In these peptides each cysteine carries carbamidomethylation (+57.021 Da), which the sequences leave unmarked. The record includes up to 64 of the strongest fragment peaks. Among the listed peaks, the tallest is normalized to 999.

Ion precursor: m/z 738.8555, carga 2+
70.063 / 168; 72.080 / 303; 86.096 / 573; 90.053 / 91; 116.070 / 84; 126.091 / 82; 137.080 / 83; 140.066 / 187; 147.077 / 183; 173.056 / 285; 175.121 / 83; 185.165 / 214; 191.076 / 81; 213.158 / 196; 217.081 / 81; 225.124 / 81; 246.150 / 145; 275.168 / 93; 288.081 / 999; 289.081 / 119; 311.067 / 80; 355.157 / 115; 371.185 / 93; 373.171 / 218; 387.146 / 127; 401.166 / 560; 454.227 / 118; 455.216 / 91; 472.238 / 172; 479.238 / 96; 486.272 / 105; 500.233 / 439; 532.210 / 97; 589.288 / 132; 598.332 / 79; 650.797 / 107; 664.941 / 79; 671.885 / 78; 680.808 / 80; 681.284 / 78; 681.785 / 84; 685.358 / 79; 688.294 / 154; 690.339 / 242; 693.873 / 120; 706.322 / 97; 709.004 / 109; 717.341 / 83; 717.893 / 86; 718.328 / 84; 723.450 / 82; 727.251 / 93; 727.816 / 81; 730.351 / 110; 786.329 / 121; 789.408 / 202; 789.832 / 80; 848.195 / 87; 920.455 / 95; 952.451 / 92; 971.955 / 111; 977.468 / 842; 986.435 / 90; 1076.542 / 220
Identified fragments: 175.121 -> y1, 589.288 -> y5, 690.339 -> y6, 789.408 -> y7, 920.455 -> y8, 977.468 -> y9, 1076.542 -> y10, 173.056 -> b2, 288.081 -> b3, 401.166 -> b4, 500.233 -> b5, 688.294 -> b7, 373.171 -> a4, 472.238 -> a5, 185.165 -> internal LV-CO, 213.158 -> internal LV, 72.080 -> imm. V, 86.096 -> imm. L/I
Proposed sequence: N[Deamidated]GDLVGMVTLDDAR
Reliability: almost certain
Also possible: none close
Calculated monoisotopic mass: 1475.6926 Da
Precursor error: +2.6 ppm

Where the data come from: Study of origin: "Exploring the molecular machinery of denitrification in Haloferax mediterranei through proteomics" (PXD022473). The sample under study is from Haloferax mediterranei ATCC 33500. The sample: strain: R-4 (ATCC 33500); material: membrane fraction (detergent micelles); genotype: wild type; treatment: anaerobic with 50 mM nitrate (denitrifying); time: 6 days anaerobic incubation; medium: 20% salt water with 0.5% yeast extract; extract: Triton X-100 solubilised membrane proteins; method: reversed-phase peptide LC, positive ESI QTOF, Auto MS/MS. Cleavage enzyme: trypsin. Fragmentation used: CID.